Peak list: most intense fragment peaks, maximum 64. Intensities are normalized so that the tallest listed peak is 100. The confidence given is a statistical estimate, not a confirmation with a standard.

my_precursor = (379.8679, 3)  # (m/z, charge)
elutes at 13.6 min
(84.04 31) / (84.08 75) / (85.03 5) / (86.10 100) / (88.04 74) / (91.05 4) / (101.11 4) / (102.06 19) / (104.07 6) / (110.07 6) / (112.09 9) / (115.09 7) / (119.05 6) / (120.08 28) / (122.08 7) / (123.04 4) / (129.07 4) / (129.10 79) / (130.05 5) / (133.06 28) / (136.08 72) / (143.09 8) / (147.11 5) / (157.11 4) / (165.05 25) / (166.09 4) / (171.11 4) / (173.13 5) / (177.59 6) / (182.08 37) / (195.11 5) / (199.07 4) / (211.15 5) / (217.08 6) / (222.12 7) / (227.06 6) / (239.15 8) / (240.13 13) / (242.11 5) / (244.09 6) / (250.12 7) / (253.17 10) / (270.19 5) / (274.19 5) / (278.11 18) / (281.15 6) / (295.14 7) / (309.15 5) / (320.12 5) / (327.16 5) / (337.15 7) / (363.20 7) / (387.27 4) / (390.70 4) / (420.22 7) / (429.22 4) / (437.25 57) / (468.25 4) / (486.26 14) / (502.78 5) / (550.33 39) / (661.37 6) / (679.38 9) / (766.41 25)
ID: DQKSEIRVY
ID confidence: almost certain, 99%
Modifications: none | Molecular formula: C49H80N14O17 | Calculated monoisotopic mass: 1136.5826 Da | Precursor error: -0.6 ppm | Matched intensity: 62% | Backbone bonds with an ion: 7 of 8 | Organism: Homo sapiens | Measured neutral mass: 1136.582 Da
Ion assignments: y_1+ = 182.08 | y_2+ = 281.15 | y_3+ = 437.25 | y_4+ = 550.33 | y_5+ = 679.38 | y_6+ = 766.41 | b_2+ = 244.09 | b_7++ = 429.22 | y_3-NH3+ = 420.22 | y_5-H2O+ = 661.37 | y_8-H2O++ = 502.78 | b_2-NH3+ = 227.06 | b_3-H2O++ = 177.59 | a_1+ = 88.04 | int. SE-H2O = 199.07 | int. SE = 217.08 | int. IR = 270.19 | int. SEIR = 486.26 | immonium E-H2O = 84.04 | immonium K-NH3 = 84.08 | immonium L/I = 86.10 | immonium K = 101.11 | immonium E = 102.06 | immonium R-NH3 = 112.09 | immonium Y = 136.08

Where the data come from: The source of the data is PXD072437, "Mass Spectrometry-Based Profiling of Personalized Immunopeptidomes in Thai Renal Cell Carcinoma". Taxonomy: Homo sapiens. No digest: the peptides were measured without adding a protease. Which instrument? Q Exactive HF.